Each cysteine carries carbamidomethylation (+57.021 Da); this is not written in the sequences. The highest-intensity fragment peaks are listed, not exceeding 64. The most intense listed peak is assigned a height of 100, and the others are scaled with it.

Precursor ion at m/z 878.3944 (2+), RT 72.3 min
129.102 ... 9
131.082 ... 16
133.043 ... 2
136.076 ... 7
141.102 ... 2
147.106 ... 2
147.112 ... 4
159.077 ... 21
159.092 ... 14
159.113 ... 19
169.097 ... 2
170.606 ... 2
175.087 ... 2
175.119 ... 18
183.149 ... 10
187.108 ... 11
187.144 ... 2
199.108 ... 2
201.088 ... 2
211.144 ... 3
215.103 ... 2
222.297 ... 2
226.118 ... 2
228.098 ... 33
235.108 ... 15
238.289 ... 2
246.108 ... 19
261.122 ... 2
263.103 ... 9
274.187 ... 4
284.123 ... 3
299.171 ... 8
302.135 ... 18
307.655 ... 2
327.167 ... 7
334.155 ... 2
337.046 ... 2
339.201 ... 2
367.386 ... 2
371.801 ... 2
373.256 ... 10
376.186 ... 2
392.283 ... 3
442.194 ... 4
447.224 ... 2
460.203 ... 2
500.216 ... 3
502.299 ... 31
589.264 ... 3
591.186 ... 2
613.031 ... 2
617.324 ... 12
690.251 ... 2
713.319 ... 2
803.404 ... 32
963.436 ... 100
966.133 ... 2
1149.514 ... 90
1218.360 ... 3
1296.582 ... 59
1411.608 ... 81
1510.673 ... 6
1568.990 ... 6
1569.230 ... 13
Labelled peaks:
y1 +R 175.119
y2 +V 274.187
y3 +V 373.256
y4 +E 502.299
y5 +D 617.324
y6 +W 803.404
y7 +C 963.436
y8 +W 1149.514
y9 +F 1296.582
y10 +D 1411.608
y11 +V 1510.673
b2 +SA 159.077
b3 +S 246.108
b5 +VD 460.203
b3-H2O 228.098
b4-H2O 327.167
b5-H2O 442.194
b6-H2O 589.264
a2 131.082
internal SV-CO 159.113
internal SV-H2O 169.097
internal SV 187.108
internal VD 215.103
internal DF-CO 235.108
internal DF 263.103
internal SVD-H2O 284.123
internal SVD 302.135
internal FW 334.155
internal CWDE 591.186
immonium C(cam) 133.043
immonium W 159.092
Peptide call: SASVDFWCWDEVVR (secure)
PTMs: only the fixed ones | Formula: C79H110N20O24S | Calculated monoisotopic mass: 1754.7723 Da | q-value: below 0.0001 | Neutral mass: 1754.774 Da

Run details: Species of origin: Schistosoma mansoni. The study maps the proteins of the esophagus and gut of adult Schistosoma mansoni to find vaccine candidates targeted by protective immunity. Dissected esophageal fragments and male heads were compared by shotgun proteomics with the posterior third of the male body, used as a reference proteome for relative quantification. Sample conditions: material: esophageal fragment; time: adult, 45 days after mouse infection. Digest: trypsin.